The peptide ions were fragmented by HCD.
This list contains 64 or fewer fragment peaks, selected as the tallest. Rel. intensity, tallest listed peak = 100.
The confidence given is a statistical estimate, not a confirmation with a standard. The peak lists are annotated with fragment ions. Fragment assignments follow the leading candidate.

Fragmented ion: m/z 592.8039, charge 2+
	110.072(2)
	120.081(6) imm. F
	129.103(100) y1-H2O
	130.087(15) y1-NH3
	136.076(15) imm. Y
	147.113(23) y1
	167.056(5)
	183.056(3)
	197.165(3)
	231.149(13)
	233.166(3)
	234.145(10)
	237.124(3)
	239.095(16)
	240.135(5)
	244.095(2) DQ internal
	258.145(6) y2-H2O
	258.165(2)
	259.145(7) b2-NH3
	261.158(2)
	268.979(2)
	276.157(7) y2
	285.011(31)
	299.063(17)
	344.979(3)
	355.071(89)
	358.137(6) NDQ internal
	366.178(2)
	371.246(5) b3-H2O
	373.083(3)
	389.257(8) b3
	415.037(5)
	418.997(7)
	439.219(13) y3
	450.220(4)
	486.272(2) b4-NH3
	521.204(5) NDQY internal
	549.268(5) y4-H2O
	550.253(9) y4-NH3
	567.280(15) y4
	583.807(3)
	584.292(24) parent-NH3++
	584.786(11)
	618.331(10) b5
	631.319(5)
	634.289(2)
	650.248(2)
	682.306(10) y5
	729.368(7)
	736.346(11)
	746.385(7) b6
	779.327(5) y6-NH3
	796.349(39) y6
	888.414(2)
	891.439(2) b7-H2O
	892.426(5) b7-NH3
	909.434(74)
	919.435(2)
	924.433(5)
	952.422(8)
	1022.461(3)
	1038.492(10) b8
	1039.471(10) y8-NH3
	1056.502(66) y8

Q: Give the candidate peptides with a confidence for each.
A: KFINDQYEK
Confidence in the match: very strong

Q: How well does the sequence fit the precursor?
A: The error is +5.0 ppm relative to the theoretical m/z of 592.8009.

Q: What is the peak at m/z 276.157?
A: m/z 276.157: y2, the last 2 residues (EK), charge 1+.

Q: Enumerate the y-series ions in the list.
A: y1, y2, y3, y4, y5, y6 and y8.

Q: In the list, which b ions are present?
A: b3, b5, b6 and b8.